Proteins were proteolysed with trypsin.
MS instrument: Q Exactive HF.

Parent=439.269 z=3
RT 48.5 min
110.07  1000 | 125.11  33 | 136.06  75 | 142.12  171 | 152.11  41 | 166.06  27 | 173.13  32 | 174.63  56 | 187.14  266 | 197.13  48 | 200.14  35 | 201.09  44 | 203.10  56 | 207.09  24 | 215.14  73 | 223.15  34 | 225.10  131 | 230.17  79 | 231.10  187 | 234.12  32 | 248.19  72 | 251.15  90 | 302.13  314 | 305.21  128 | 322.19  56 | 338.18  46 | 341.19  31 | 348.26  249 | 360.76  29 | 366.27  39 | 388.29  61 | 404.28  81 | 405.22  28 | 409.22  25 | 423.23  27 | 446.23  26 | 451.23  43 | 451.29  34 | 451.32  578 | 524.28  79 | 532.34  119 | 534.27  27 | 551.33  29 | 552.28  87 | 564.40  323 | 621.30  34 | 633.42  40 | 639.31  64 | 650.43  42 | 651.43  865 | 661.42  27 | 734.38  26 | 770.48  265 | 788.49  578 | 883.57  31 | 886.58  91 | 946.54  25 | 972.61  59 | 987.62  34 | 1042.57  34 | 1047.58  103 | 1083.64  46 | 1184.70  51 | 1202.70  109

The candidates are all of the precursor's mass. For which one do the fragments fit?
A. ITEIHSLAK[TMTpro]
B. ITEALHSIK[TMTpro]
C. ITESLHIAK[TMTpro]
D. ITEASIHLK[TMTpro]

Candidate B.

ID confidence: confident, 99%
Assignments:
ion	m/z
imm. H	110.07
y(3)	651.43
y(1)	451.32
y(4)	788.49
y(2)	564.40
TEA internal	302.13
a(2)	187.14
y(4)-18	770.48
TE internal	231.10
HS internal	225.10
intact tag	305.21
y(8)	1202.70
LH internal	251.15
b(2)	215.14
y(6)	972.61
TE-28 internal	203.10
ALH internal	322.19
y(8)-18	1184.70
b(2)-18	197.13
LHS internal	338.18
y(7)-18	1083.64
EA internal	201.09
EALH internal	451.23
y(3)-18	633.42
LH-28 internal	223.15
y(5)^2	451.29
y(5)-18	883.57
y(7)^2	551.33
b(7)-18	734.38
ALHS internal	409.22
HS-18 internal	207.09